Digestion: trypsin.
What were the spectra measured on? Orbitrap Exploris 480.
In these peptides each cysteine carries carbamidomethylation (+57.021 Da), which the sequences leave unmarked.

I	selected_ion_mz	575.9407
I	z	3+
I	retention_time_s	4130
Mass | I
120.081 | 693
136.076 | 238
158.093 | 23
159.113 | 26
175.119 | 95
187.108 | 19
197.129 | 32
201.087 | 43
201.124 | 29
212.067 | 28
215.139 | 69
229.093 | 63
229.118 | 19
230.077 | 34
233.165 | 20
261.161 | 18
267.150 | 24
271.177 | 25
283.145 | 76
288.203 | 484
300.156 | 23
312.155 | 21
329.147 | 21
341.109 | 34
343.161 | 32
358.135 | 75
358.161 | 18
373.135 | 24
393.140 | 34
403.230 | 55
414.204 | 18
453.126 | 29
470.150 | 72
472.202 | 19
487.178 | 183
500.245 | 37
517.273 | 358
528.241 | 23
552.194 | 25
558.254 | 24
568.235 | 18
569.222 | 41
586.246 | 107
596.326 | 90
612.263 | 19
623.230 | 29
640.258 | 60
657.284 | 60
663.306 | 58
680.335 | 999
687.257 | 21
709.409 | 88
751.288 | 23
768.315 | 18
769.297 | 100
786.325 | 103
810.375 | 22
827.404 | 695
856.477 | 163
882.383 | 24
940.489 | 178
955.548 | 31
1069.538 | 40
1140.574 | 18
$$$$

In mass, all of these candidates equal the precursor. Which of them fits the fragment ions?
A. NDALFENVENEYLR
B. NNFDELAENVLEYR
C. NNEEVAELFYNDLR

It is C, NNEEVAELFYNDLR.

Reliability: very high
Peak labels: 120.081: Imm-F; 136.076: Imm-Y; 158.093: y1-NH3; 175.119: y1; 201.087: int(AE); 201.124: int(EV-CO); 212.067: b2-NH3; 229.093: b2; 229.118: int(EV); 230.077: int(ND); 233.165: int(LF-CO); 261.161: int(LF); 271.177: y2-NH3; 288.203: y2; 300.156: int(EVA); 341.109: b3-NH3; 343.161: int(NDL); 358.135: b3; 358.161: int(EEV); 373.135: int(NEE); 393.140: int(YND); 403.230: y3; 414.204: y6²⁺; 470.150: b4-NH3; 472.202: int(NEEV); 487.178: b4; 500.245: y4-NH3; 517.273: y4; 558.254: a5; 568.235: b5-H2O; 569.222: b5-NH3; 586.246: b5; 640.258: b6-NH3; 657.284: b6; 663.306: y5-NH3; 680.335: y5; 768.315: b7-H2O; 769.297: b7-NH3; 786.325: b7; 810.375: y6-NH3; 827.404: y6; 882.383: b8-NH3; 940.489: y7; 1069.538: y8; 1140.574: y9